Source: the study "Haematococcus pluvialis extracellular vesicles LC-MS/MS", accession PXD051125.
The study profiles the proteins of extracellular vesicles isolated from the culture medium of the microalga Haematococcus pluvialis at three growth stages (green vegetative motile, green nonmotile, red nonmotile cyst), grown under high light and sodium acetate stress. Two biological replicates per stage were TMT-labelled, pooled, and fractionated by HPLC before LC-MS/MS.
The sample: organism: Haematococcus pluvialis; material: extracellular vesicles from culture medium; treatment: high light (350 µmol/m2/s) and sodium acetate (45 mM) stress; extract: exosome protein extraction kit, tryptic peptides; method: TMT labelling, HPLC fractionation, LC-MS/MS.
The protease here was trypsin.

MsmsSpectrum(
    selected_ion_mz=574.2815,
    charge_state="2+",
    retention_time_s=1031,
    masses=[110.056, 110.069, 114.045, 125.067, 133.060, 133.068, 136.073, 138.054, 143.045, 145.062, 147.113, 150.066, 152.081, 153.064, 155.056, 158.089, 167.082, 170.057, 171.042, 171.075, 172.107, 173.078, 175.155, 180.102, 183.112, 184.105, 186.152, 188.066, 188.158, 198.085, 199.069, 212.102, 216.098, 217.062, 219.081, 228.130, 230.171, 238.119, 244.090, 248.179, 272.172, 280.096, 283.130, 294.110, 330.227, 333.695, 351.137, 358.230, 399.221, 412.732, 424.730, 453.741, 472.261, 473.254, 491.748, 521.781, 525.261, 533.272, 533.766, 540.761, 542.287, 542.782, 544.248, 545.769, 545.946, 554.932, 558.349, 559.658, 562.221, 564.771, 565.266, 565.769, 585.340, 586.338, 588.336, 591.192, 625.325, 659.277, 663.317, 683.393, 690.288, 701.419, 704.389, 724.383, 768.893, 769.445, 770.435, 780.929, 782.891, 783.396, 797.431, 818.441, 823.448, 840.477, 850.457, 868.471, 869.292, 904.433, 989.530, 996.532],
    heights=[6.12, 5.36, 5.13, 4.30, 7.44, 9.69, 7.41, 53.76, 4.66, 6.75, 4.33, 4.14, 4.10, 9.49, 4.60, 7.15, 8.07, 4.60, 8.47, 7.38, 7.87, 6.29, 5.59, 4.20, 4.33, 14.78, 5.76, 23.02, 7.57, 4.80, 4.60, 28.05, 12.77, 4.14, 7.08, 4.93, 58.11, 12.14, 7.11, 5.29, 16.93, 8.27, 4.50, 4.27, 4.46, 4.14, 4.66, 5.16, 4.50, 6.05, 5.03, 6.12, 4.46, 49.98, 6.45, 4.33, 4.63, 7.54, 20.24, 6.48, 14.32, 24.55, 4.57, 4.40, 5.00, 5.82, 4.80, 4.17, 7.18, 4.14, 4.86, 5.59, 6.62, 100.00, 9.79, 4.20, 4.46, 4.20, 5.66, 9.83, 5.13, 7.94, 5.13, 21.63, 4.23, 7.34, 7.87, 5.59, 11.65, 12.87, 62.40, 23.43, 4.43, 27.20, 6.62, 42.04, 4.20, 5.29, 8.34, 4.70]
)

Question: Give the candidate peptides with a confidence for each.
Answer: [TMT6plex]-QDLPNAM[Oxidation]N (99%)

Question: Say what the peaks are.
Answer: [(133.060, "y1"), (216.098, "y2-CH4SO"), (230.171, "whole tag"), (280.096, "y2"), (351.137, "y3"), (358.230, "b1"), (473.254, "b2"), (542.287, "parent-CH4SO++"), (558.349, "a3"), (562.221, "y5"), (565.769, "parent-NH3++"), (586.338, "b3"), (683.393, "b4"), (797.431, "b5"), (840.477, "a6"), (850.457, "b6-H2O"), (868.471, "b6")]

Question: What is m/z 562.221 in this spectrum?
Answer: m/z 562.221 is due to y5, that is, the last 5 residues (PNAMN), charge 1+.